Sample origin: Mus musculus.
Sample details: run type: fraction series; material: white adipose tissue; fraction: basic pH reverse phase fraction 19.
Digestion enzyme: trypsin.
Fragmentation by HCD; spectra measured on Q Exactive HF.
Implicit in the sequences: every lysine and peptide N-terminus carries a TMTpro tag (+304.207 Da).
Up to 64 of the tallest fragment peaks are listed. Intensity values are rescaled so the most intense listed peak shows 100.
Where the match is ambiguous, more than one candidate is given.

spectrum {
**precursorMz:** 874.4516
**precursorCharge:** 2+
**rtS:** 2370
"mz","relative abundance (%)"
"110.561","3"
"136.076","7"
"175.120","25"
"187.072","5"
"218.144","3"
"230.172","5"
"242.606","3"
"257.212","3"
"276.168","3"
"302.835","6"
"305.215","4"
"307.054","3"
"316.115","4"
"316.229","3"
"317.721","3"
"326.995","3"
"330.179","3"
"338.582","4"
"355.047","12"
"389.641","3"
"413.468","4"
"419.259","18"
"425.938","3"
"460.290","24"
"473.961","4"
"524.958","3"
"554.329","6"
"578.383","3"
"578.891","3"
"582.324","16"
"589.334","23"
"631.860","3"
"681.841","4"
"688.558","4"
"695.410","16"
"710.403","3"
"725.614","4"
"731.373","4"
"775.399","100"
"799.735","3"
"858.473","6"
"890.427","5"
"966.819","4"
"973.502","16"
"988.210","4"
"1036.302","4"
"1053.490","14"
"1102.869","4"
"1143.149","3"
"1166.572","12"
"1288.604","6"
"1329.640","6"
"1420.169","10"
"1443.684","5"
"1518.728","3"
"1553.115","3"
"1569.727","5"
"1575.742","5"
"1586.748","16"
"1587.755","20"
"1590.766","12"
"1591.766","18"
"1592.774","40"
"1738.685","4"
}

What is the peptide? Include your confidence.
NYLYDGEEIATR
Probability correct: 99%

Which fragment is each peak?
136.076 [Imm-Y] | 175.120 [y1] | 187.072 [internal GE] | 276.168 [y2] | 305.215 [tag ion] | 316.115 [internal GEE] | 330.179 [y3-NH3] | 419.259 [b1] | 460.290 [y4] | 554.329 [a2] | 582.324 [b2] | 589.334 [y5] | 695.410 [b3] | 775.399 [y7] | 858.473 [b4] | 890.427 [y8] | 973.502 [b5] | 1053.490 [y9] | 1166.572 [y10] | 1288.604 [b8] | 1329.640 [y11]

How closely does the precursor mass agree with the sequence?
+7.8 ppm, based on a calculated m/z of 874.4447.

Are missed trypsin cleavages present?
Count: 0.

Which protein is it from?
Bile salt-activated lipase (Cel, Q64285), residues 142 to 153.

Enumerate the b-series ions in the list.
b1, b2, b3, b4, b5 and b8.